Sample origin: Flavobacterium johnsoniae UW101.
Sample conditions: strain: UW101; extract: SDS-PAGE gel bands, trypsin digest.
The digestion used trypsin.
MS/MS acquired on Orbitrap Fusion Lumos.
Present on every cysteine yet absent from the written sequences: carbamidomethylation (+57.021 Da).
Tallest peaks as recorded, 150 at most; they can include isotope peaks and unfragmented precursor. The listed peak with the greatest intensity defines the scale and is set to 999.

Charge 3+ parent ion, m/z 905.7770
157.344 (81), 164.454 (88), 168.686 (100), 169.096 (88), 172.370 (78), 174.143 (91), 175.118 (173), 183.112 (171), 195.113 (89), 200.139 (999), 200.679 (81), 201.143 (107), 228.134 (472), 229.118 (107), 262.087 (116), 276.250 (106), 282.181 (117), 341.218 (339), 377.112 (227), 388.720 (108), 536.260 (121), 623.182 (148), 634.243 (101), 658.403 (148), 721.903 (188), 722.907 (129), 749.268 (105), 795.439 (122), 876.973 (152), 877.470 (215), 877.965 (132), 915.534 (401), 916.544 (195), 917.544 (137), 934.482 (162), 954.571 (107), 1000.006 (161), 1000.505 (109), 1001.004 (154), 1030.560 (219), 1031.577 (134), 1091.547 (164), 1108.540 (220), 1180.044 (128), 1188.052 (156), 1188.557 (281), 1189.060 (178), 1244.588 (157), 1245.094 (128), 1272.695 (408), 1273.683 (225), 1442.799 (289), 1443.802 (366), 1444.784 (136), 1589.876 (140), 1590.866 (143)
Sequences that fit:
- NLICTDMDYFGIEIDKEKNQIR (99%)
Modifications: only the fixed ones; Calculated monoisotopic mass: 2714.3044 Da; Bond coverage: 12 of 21; From protein: Acetate kinase (ackA, A5FE24); Protein's organism: Flavobacterium johnsoniae; Precursor neutral mass: 2714.309 Da; Residues the ladder does not order: N1-L2, C4-D6, G11-I12, E13-I14, K16-E17, K18-I21
Ions assigned: 175.12: y1, 200.14: a2, 201.14: a2 13C, 228.13: b2, 229.12: internal ID, 262.09: internal CT, 341.22: b3, 377.11: internal CTD, 658.40: y5, 721.90: y12 2+, 795.44: y13 2+, 876.97: y14 2+, 877.47: y14 2+ 13C, 877.97: y14 2+ 13C2, 915.53: y7, 916.54: y7 13C, 917.54: y7 13C2, 934.48: y15 2+, 1000.01: y16 2+, 1000.51: y16 2+ 13C, 1001.00: y16 2+ 13C2, 1030.56: y8, 1188.05: y19 2+, 1188.56: y19 2+ 13C, 1189.06: y19 2+ 13C2, 1244.59: y20 2+, 1245.09: y20 2+ 13C, 1272.70: y10, 1442.80: y12, 1443.80: y12 13C, 1589.88: y13